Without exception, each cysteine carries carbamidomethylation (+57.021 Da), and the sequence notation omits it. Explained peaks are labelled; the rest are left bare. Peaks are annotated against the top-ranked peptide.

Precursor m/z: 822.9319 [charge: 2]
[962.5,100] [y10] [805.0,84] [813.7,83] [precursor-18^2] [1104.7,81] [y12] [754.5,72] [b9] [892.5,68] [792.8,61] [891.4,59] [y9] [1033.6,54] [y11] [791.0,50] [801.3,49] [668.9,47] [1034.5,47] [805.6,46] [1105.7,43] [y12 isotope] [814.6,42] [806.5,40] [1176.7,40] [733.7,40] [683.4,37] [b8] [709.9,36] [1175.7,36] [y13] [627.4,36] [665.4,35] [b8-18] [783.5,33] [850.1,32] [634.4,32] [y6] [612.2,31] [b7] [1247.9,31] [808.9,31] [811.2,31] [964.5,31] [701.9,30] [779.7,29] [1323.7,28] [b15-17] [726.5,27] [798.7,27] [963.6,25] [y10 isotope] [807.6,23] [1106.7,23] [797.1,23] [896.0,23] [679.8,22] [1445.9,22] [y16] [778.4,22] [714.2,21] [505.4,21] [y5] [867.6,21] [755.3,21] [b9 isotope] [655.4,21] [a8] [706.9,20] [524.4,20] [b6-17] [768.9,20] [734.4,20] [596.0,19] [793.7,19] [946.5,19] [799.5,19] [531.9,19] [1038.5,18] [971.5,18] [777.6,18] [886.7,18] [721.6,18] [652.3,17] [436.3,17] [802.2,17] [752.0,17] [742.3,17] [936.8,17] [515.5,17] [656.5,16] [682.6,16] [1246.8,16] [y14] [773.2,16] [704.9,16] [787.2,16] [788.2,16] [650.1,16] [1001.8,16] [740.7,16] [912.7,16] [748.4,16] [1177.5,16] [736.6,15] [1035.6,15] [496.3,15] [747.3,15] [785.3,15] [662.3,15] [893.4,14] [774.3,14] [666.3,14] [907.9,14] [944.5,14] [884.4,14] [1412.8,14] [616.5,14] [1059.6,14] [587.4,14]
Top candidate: AQAQAAAAAASVESLASK
Match confidence: 99%
PTMs: none
Theoretical neutral mass: 1643.8479 Da
Precursor error: +0.8 ppm
Explained intensity: 30%
Cleavages seen: 9 of 17
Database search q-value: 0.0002
Protein: NAD(P)-binding domain-containing protein (KP509_19G051100, A0A8T2SNV0)
Order taken from the database: A1-Q2, A3-Q4, A10-V12, S14-K18

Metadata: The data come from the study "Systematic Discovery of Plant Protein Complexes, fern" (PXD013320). The sample derives from Ceratopteris richardii. Sample details: run type: fraction series; material: frond extract; extract: native extract, size exclusion chromatography. The protease used was trypsin. The spectra were recorded on Orbitrap Fusion. Fragment masses are of low resolution, good to about 0.5 m/z.